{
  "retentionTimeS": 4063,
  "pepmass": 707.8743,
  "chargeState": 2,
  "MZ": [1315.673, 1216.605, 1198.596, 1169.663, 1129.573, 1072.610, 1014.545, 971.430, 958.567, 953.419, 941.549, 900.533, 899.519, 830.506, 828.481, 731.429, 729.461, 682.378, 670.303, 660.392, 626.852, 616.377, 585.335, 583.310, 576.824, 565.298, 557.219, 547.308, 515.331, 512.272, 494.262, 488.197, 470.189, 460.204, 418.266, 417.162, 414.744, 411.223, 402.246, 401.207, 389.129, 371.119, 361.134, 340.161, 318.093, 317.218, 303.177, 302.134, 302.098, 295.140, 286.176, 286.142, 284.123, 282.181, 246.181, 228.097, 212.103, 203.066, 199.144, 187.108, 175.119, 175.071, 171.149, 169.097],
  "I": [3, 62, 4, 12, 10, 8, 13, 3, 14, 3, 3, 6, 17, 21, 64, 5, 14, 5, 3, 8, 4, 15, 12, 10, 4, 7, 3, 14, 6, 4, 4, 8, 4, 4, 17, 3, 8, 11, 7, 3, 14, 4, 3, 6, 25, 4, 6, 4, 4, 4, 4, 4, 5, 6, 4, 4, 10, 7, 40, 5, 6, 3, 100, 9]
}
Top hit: VVSDDAPAIETAVK
Est. probability: 99%
Competing matches: none found
Mods: none | Molecular formula: C61H103N15O23 | Share of listed intensity explained: 69% | Bond coverage: 12 of 13 | Protein match: Molybdenum cofactor biosynthesis domain protein (SPO3759, Q5LM04) | Protein's organism: Ruegeria pomeroyi | Measured neutral mass: 1413.734 Da
Annotated peaks: y2 246.181; y3 317.218; y4 418.266; y5 547.308; y6 660.392; y7 731.429; y8 828.481; y8^2 414.744; y9 899.519; y10 1014.545; y11 1129.573; y12 1216.605; y13 1315.673; b2 199.144; b3 286.176; b4 401.207; y12-H2O 1198.596; a2 171.149; int. AP 169.097; int. SD-CO 175.071; int. VS 187.108; int. SD 203.066; int. PAI 282.181; int. DAP 284.123; int. DDA 302.098; int. VSD 302.134; int. SDD 318.093; int. SDDA 389.129; int. PAIE 411.223; int. VSDD 417.162; int. PAIET 512.272; int. PAIETA 583.310

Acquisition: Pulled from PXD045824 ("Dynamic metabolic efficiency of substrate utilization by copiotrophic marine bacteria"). Species in the dataset: Alteromonas macleodii and Ruegeria pomeroyi DSS-3. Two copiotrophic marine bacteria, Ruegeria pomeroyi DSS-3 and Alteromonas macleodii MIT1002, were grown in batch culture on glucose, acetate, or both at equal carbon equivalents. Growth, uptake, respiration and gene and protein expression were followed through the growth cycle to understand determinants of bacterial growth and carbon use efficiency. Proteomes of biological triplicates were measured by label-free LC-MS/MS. Recorded for this sample: strain: DSS-3; material: cells; medium: acetate. For digestion, trypsin was used. What were the spectra measured on? Orbitrap Fusion.